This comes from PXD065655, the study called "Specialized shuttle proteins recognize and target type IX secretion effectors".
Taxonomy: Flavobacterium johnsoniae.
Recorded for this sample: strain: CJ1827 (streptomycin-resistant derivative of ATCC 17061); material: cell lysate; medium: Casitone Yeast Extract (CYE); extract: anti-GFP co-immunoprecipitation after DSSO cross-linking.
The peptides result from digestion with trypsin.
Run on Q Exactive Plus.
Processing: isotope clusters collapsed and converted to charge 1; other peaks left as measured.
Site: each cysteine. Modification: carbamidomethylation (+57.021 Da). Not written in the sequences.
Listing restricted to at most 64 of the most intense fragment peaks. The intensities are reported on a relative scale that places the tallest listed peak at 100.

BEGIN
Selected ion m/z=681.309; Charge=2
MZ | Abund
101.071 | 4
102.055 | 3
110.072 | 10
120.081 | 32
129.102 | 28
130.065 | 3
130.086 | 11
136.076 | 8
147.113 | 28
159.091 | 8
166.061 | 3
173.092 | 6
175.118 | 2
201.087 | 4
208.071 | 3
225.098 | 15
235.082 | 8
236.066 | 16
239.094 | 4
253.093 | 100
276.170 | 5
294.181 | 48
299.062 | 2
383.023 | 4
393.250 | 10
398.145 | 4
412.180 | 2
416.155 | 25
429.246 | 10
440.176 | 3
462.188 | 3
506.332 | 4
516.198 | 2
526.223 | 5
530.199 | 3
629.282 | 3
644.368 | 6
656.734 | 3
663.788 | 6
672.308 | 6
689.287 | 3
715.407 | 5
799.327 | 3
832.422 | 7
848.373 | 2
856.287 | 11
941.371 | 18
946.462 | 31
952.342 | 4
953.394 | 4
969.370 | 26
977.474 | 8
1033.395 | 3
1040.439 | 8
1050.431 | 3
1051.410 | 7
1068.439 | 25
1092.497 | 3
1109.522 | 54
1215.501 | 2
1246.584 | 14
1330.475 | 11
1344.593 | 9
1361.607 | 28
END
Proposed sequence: DHYNNN[-17.0265]DIVFK
Match confidence: 0.35
Lower-ranked matches: DHYNN[-17.0265]NDIVFK (0.35)
Observed mass: 1360.603 Da
Assigned peaks, taking the likeliest candidate:
- 147.113: y1+
- 294.181: y2+
- 393.250: y3+
- 506.332: y4+
- 832.422: y7+
- 946.462: y8+
- 1109.522: y9+
- 1246.584: y10+
- 253.093: b2+
- 416.155: b3+
- 530.199: b4+
- 856.287: b7+
- 969.370: b8+
- 1068.439: b9+
- 1215.501: b10+
- 129.102: y1-H2O+
- 130.086: y1-NH3+
- 276.170: y2-H2O+
- 1092.497: y9-NH3+
- 235.082: b2-H2O+
- 398.145: b3-H2O+
- 952.342: b8-NH3+
- 1050.431: b9-H2O+
- 1051.410: b9-NH3+
- 225.098: a2+
- 941.371: a8+
- 1040.439: a9+
- 672.308: p-H2O++
- 1361.607: p+
- 440.176: int(NN[-17.0265]DI)
- 110.072: H immonium
- 120.081: F immonium
- 136.076: Y immonium